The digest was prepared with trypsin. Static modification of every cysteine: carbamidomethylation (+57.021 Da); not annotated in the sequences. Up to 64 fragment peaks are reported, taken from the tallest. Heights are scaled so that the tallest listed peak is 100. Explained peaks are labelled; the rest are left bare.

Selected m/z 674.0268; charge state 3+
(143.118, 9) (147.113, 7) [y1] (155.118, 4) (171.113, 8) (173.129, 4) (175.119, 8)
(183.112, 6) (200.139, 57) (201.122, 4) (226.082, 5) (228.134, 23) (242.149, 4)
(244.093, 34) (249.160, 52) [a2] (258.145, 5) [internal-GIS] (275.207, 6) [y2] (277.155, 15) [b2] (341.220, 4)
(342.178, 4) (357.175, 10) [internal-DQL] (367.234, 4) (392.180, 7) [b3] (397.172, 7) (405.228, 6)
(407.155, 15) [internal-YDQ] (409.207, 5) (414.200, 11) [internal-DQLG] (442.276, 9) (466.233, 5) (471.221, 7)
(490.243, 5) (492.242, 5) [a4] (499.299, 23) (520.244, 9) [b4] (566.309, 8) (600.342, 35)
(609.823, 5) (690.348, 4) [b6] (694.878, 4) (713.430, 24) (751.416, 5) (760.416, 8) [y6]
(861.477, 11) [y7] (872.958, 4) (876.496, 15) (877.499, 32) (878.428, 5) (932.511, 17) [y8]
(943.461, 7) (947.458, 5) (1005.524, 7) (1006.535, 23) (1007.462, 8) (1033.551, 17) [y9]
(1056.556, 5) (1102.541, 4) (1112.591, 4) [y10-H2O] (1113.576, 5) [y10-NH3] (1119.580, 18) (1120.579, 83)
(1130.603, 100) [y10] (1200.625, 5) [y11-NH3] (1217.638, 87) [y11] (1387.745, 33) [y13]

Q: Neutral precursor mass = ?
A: In daltons, 2019.059, from (m/z − 1.00728) × 3.

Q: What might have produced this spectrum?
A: LYDQLGISPTATQDEIKK - 99%

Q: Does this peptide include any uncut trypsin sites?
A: 1, C-terminal to K17.